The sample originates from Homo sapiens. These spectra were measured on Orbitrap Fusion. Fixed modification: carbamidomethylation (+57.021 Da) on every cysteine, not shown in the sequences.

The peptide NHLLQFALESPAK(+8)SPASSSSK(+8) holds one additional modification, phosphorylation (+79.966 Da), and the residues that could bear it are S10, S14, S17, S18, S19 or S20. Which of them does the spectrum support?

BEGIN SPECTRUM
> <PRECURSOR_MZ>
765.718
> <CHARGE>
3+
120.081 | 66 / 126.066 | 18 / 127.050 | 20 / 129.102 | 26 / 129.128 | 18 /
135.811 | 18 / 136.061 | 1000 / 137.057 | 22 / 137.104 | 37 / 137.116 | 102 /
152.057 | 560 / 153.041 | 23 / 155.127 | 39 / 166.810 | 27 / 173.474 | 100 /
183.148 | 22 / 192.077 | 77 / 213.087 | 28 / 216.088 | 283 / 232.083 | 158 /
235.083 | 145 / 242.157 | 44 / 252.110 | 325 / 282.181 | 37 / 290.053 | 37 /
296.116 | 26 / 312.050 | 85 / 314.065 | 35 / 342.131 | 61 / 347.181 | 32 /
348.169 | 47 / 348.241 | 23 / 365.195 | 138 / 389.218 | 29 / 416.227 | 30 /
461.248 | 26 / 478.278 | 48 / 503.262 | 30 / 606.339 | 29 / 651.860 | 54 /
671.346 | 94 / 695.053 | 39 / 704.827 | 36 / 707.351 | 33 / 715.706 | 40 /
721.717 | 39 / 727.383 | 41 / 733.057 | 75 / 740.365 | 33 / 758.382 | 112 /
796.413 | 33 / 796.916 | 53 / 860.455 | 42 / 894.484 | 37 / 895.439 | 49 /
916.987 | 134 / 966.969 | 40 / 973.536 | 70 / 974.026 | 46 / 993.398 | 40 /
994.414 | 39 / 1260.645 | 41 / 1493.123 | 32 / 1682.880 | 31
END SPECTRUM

NHLLQFALES(ph)PAK(+8)SPASSSSK(+8), modified at S10. The fragment evidence, y8 at 758.382 and y9 at 894.484, agrees with S10 but not with S14. On the basis of y7 at 671.346, y8 at 758.382 and y9 at 894.484, the site that fits is S10, not S17. The ion evidence from y7 at 671.346, y8 at 758.382 and y9 at 894.484 matches a modified S10 and not a modification on S18.

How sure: very strong, 98%
Peak assignments: 155.13 [y1 +K(+8)] | 242.16 [y2 +S] | 416.23 [y4 +SS] | 503.26 [y5 +S] | 671.35 [y7 +PA] | 758.38 [y8 +S] | 894.48 [y9 +K(+8)] | 252.11 [b2 +NH] | 365.20 [b3 +L] | 478.28 [b4 +L] | 606.34 [b5 +Q] | 137.12 [y1-H2O] | 740.37 [y8-H2O] | 1260.65 [y13-H3PO4] | 796.41 [y16-H3PO4^2+] | 860.46 [y17-H3PO4^2+] | 916.99 [y18-H3PO4^2+] | 973.54 [y19-H3PO4^2+] | 235.08 [b2-NH3] | 347.18 [b3-H2O] | 348.17 [b3-NH3] | 461.25 [b4-NH3] | 733.06 [prec-H3PO4^3+] | 389.22 [int(LQF)] | 120.08 [imm F] | 796.92 [y16-H3PO4^2+ iso1] | 974.03 [y19-H3PO4^2+ iso1]